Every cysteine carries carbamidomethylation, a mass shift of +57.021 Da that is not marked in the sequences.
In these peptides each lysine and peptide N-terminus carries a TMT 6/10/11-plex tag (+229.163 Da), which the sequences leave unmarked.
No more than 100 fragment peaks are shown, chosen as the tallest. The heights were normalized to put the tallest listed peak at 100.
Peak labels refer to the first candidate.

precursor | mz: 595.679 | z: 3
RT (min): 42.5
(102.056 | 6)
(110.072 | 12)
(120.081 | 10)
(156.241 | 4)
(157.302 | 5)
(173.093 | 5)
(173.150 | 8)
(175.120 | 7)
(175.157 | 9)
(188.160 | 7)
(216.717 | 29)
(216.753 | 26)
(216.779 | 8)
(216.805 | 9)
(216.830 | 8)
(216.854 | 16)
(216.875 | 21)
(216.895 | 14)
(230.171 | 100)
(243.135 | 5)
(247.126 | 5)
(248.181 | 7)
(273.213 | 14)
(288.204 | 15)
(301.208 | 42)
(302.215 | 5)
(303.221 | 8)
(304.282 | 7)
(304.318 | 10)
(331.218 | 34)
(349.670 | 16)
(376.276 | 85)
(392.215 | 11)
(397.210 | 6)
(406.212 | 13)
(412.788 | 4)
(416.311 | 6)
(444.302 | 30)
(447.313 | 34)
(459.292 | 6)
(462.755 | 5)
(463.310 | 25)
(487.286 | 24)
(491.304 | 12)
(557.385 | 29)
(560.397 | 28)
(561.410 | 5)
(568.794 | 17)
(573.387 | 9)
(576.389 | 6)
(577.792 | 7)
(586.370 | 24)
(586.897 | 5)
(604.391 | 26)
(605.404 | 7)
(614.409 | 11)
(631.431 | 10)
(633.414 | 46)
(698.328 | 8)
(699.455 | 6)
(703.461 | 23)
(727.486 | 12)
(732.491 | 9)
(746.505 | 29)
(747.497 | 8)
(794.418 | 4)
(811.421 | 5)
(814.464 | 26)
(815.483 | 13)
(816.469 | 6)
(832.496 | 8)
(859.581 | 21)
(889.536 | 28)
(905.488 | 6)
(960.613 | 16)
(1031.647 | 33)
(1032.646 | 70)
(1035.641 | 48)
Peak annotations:
376.276 → y1
447.313 → y2
560.397 → y3
631.431 → y4
732.491 → y5
698.328 → b4
349.670 → b4²⁺
811.421 → b5
406.212 → b5²⁺
462.755 → b6²⁺
577.792 → b8²⁺
614.409 → y4-NH3
397.210 → b5-H2O²⁺
568.794 → b8-H2O²⁺
331.218 → a1
102.056 → Imm-E
110.072 → Imm-H
230.171 → cleaved tag
Best hit: EHN[+0.9840]SILETALAK (confidence 0.95)
Mods: deamidation on N3
Chemical formula: C73[13C]8H135N17[15N]2O25
Share of listed intensity explained: 30%
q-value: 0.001
From protein: Golgin A3 (Golga3, D3ZLD5)
Protein positions: 1129-1140
Order taken from the database: E1-S4

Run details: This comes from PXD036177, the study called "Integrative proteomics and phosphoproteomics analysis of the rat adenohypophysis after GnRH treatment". Sample source (organism): Rattus norvegicus. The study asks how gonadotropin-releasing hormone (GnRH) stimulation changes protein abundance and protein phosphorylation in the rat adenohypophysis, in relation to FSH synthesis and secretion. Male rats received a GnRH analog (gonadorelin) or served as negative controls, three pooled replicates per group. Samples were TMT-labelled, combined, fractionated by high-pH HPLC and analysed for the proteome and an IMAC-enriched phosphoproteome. Sample conditions: material: adenohypophysis; multiplexed conditions: negative control and GnRH (gonadorelin) treated. The digestion used trypsin. Instrument: Q Exactive HF, HCD.